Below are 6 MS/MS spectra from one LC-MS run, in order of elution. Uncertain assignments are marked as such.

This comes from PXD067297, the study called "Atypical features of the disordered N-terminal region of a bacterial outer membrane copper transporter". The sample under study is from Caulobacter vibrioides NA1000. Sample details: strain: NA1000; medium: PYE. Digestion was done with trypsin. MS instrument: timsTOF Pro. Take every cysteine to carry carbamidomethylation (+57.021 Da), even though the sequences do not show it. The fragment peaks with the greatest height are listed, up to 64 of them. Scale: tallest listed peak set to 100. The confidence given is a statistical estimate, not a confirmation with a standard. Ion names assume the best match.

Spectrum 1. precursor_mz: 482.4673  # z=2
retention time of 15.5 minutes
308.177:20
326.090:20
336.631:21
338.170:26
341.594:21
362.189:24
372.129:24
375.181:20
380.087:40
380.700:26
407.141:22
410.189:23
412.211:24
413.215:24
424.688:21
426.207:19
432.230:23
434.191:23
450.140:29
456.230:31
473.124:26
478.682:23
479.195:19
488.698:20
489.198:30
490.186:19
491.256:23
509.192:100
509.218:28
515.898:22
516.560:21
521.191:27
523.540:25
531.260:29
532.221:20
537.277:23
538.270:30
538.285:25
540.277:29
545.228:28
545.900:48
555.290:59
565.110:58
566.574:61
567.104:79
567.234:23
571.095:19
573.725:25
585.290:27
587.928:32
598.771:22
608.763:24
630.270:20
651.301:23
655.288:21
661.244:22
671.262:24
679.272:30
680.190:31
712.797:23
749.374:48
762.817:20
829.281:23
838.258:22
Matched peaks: no ion series assigned
Call: no reliable match

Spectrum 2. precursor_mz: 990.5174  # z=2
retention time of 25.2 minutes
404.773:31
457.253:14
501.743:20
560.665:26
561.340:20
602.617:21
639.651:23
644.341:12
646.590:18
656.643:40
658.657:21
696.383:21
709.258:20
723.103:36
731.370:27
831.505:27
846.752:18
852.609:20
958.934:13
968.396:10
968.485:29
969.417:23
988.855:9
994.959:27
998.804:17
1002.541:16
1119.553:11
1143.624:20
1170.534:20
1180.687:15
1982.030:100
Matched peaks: no ion series assigned
Call: unknown

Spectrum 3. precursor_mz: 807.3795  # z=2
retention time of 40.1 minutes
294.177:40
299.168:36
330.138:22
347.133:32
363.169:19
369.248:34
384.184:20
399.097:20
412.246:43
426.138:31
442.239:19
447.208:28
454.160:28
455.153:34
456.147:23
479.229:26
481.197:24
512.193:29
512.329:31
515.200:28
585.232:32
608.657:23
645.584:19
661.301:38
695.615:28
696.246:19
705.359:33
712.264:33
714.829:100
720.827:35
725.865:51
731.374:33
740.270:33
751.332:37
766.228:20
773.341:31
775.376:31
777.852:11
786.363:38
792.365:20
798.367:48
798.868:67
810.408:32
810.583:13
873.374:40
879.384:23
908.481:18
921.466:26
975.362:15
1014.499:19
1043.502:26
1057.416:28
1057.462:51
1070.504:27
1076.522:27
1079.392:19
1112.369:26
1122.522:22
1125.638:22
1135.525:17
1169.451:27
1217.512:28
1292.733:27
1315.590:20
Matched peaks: no ion series assigned
Call: none found

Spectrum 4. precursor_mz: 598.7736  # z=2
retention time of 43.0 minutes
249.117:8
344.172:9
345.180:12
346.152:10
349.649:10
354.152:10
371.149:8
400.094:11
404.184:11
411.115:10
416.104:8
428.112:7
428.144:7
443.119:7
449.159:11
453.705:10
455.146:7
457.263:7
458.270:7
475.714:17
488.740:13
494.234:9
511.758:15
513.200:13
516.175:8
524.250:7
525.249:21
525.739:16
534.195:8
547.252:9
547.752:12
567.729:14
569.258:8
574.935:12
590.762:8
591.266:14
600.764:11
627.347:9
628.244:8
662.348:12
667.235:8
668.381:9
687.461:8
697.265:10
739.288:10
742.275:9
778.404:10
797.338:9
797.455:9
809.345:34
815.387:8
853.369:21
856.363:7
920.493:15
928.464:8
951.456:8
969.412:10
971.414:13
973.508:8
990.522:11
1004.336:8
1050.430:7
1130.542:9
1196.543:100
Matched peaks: no ion series assigned
Call: unassigned

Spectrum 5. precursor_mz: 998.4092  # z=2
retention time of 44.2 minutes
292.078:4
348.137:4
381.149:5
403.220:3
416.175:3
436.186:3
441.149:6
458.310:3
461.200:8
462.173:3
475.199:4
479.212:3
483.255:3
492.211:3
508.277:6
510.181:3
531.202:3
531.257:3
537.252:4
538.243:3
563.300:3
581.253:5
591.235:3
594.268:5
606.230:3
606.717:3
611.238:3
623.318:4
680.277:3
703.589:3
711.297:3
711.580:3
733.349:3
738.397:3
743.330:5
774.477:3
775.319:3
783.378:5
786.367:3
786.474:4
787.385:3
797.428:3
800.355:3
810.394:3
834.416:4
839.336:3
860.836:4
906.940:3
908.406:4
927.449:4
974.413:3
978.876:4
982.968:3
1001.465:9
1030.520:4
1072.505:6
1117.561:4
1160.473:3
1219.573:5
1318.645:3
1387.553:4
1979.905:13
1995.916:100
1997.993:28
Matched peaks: no ion series assigned
Call: none found

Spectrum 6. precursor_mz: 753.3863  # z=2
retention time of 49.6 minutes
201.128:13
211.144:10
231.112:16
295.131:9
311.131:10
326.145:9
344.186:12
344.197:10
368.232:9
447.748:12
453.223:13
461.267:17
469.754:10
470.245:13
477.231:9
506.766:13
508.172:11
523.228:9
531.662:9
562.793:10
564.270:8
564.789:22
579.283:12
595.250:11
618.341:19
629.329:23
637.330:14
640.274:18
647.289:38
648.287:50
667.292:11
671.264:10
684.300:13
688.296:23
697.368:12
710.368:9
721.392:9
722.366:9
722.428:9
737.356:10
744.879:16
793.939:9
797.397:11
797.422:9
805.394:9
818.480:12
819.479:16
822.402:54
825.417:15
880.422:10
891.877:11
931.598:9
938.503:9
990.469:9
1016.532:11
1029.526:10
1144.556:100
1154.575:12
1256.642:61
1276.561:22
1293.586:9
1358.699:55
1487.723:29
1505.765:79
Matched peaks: no ion series assigned
Call: no reliable match